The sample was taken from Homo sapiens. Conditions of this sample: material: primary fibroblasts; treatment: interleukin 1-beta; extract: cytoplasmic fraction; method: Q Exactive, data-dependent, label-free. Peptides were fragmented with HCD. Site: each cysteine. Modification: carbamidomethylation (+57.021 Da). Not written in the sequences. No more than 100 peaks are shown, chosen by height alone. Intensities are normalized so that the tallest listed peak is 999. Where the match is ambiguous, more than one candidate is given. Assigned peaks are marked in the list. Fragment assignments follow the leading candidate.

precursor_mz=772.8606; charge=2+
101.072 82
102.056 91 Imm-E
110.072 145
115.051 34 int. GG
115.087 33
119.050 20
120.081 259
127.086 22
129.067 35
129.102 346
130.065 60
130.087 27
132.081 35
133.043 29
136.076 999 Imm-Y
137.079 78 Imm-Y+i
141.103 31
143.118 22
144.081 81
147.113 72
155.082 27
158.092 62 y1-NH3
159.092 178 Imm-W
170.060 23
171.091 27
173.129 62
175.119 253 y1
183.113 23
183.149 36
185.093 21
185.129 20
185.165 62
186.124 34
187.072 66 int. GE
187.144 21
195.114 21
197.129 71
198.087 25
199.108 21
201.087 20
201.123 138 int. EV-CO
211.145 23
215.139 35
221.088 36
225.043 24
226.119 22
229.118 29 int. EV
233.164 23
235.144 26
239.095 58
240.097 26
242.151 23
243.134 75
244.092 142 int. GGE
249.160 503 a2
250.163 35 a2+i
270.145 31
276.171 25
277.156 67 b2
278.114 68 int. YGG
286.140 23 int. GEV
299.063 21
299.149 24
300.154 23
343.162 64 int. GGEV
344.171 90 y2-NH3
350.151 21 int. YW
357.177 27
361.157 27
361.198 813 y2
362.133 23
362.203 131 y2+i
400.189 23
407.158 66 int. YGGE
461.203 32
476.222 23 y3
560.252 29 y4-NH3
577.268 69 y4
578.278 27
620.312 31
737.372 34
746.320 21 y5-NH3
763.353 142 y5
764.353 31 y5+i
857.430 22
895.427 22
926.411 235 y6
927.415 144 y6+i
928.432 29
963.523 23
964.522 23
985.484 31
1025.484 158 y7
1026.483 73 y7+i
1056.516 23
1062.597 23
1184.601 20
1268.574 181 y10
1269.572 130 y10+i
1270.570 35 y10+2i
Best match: LYGGEVYWTDWR [0.99]
Mods: none | Chemical formula: C74H97N17O20 | Calculated mass: 1543.7096 Da | Matched intensity: 65% | Precursor neutral mass: 1543.707 Da | Residues the ladder does not order: L1-Y2, G3-E5